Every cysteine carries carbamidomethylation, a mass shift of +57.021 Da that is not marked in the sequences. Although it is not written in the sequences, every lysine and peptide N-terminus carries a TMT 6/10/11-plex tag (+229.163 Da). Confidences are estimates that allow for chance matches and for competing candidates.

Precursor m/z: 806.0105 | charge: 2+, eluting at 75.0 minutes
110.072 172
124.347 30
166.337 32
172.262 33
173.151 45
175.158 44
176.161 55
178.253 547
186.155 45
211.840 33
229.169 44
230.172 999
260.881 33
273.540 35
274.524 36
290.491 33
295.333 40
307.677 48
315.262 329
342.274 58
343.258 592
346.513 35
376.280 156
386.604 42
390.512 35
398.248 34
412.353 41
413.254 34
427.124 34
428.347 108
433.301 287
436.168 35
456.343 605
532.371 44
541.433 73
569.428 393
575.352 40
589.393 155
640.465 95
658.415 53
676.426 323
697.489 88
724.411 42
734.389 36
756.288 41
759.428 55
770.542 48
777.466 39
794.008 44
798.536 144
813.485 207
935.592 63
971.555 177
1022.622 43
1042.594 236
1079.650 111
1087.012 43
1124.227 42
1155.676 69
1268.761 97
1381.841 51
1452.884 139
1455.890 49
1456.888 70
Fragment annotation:
  230.172 tag ion
  456.343 b2
  343.258 b1
  569.428 b3
  315.262 a1
  676.426 y5
  433.301 y2
  1042.594 y9
  813.485 y6
  971.555 y8
  110.072 imm(H)
  376.280 y1
  589.393 y4
  798.536 b6
  1079.650 b9
  428.347 a2
  1268.761 y11
  640.465 b4
  697.489 b5
  541.433 a3
  1155.676 y10
  935.592 b7
  658.415 y5-H2O
  770.542 a6
  532.371 y3
  1022.622 b8
Top hit: ILIAGTHSGVGK
P(correct): 99%
Alternative assignments: -
Molecular formula: C67[13C]8H129N17[15N]2O19 | Cleavages seen: 11 of 11 | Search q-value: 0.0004 | Observed mass: 1610.006 Da

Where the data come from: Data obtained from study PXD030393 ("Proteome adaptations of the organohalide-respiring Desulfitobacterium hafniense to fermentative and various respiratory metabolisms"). Species: Desulfitobacterium hafniense DCB-2. Sample details: strain: DCB-2; material: cells; extract: OFF-Gel peptide fraction; fraction: 12. The proteins underwent trypsin digestion. Peptides were fragmented with HCD and the spectra were recorded on Orbitrap Fusion Lumos.